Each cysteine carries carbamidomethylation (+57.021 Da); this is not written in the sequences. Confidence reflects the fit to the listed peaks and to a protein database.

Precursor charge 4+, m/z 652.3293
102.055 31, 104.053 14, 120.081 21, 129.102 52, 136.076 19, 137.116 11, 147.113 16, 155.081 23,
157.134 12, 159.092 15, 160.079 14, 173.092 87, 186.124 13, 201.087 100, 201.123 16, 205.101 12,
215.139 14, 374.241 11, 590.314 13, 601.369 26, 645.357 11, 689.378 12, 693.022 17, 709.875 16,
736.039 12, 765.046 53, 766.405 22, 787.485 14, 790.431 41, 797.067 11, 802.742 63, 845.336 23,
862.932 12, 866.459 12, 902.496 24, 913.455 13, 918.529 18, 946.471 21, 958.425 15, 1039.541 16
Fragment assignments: 147.113 [y1], 374.241 [y3], 590.314 [y5], 689.378 [y6], 790.431 [y7], 918.529 [y8], 645.357 [y11(2+)], 709.875 [y12(2+)], 866.459 [y15(2+)], 946.471 [y16(2+)], 693.022 [y18(3+)], 736.039 [y19(3+)], 765.046 [y20(3+)], 802.742 [y21(3+)], 201.087 [b2], 129.102 [y1-H2O], 173.092 [a2], 186.124 [internal GK], 201.123 [internal LS], 102.055 [E immonium]
Best hit: AELSEGKCAELEEELKTVTN[Deamidated]NLK (highly likely)
Mods: deamidation on N20 | Precursor error: +3.4 ppm | Protein's organism: Homo sapiens | Order not fixed by the main ion series: A1-E2, G6-K7, A9-L11, E13-L15, T19-N20, N21-L22

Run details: Sample species: Homo sapiens. Conditions of this sample: material: prostate tissue, FFPE radical prostatectomy; extract: whole cell protein extract, FASP digest; method: super-SILAC spike-in, SAX fractionation, Q Exactive. Protein digestion was performed with trypsin. The experiment used HCD for fragmentation.